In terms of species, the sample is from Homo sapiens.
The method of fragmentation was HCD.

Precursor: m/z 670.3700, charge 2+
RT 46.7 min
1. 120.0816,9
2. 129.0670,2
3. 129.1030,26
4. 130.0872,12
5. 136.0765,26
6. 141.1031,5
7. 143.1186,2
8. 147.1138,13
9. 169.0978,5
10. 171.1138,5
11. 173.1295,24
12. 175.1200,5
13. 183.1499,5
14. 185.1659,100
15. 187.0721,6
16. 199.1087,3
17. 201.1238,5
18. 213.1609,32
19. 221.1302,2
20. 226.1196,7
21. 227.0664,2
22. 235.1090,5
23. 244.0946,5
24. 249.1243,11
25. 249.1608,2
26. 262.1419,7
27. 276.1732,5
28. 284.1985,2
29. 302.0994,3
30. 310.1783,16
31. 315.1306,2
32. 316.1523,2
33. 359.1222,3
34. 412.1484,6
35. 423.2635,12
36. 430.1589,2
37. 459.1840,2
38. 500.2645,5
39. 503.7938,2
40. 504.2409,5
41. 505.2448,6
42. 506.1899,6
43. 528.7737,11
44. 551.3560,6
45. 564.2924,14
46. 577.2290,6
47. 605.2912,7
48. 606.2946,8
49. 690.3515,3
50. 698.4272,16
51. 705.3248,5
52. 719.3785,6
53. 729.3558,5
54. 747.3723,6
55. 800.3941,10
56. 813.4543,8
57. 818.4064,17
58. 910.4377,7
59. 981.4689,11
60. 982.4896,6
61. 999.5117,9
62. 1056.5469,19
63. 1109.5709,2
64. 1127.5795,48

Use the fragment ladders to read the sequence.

The precursor sits at m/z 670.3700 with charge 2+, so the neutral mass is 1338.725 Da.

y ladder as read from the C-terminus, with water plus a proton (19.018) as the base:
y1 147.1138: +128.0960 = K
y2 310.1783: +163.0645 = Y
y3 423.2635: +113.0852 = L/I
y4 551.3560: +128.0925 = K
y5 698.4272: +147.0712 = F
y6 813.4543: +115.0271 = D
y8 999.5117: +186.0574 = a gap (could be A + D, or E + G, in either order)
y9 1056.5469: +57.0352 = G
y10 1127.5795: +71.0326 = A
Gap from the last y ion to MH+: 212.15 = a gap (could be L/I + V, in either order)

b ions, from the N-terminus, starting at a proton (1.007):
b2 213.1609: +212.1536 = a gap (could be L/I + V, in either order)
b3 284.1985: +71.0376 = A

Together the steps give <gap 212.1536>AG<gap 186.0574>DFKLYK, with each open stretch written as its mass. L is written for L/I.

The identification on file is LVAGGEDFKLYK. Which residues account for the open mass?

212.1536 = LV (calculated 212.152)
186.0574 = GE (calculated 186.064)
The whole peptide comes to 1338.718 Da, against 1338.725 measured.

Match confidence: 99%
Ion assignments:
m/z 120.0816: F immonium
m/z 129.0670: internal AG
m/z 129.1030: y1-H2O
m/z 130.0872: y1-NH3
m/z 136.0765: Y immonium
m/z 143.1186: internal VA-CO
m/z 147.1138: y1
m/z 171.1138: internal VA
m/z 185.1659: a2
m/z 187.0721: internal GE
m/z 213.1609: b2
m/z 244.0946: internal GGE
m/z 276.1732: internal FK
m/z 284.1985: b3
m/z 302.0994: internal GED
m/z 310.1783: y2
m/z 315.1306: internal AGGE
m/z 359.1222: internal GGED
m/z 423.2635: y3
m/z 500.2645: y8++
m/z 528.7737: y9++
m/z 551.3560: y4
m/z 564.2924: y10++
m/z 698.4272: y5
m/z 813.4543: y6
m/z 982.4896: y8-NH3
m/z 999.5117: y8
m/z 1056.5469: y9
m/z 1109.5709: y10-H2O
m/z 1127.5795: y10